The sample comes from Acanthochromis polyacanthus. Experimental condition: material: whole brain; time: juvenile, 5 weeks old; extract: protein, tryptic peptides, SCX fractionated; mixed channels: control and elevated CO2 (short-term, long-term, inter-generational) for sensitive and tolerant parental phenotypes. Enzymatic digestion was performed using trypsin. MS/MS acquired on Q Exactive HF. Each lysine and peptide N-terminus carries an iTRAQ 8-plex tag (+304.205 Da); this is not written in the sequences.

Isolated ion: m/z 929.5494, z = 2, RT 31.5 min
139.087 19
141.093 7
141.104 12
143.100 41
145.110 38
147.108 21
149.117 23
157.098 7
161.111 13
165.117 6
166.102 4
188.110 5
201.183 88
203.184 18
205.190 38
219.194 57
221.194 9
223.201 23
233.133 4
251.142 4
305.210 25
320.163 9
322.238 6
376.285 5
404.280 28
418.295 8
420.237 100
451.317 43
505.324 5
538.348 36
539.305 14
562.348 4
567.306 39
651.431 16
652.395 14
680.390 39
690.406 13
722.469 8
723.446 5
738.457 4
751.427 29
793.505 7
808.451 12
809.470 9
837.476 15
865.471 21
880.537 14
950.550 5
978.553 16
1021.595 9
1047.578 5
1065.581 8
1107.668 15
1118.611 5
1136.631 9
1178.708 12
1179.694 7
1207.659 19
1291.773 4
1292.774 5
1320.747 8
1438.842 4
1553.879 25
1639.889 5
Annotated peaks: y1+ +K (451.317), y2+ +S (538.348), y3+ +I (651.431), y4+ +A (722.469), y5+ +A (793.505), y6+ +S (880.537), y9+ +GGI (1107.668), y10+ +A (1178.708), y11+ +L (1291.773), y12+ +F (1438.842), b1+ +D (420.237), b2+ +F (567.306), b3+ +L (680.390), b4+ +A (751.427), b5+ +G (808.451), b6+ +G (865.471), b7+ +I (978.553), b8+ +S (1065.581), b9+ +A (1136.631), b10+ +A (1207.659), b11+ +I (1320.747), b8-H2O+ (1047.578), b9-H2O+ (1118.611), a2+ (539.305), a3+ (652.395), a6+ (837.476), intact tag (305.210), y11+ isotope (1292.774)
Shortlist:
1. DFLAGGISAAISK | 0.99
PTMs: only the fixed ones
Calculated monoisotopic mass: 1857.0821 Da
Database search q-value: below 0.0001
Protein match: ADP/ATP translocase (A0A3Q1G8S8)
Protein positions: 11-23
Protein's organism: Acanthochromis polyacanthus
Measured neutral mass: 1857.084 Da
Order not fixed by the main ion series: none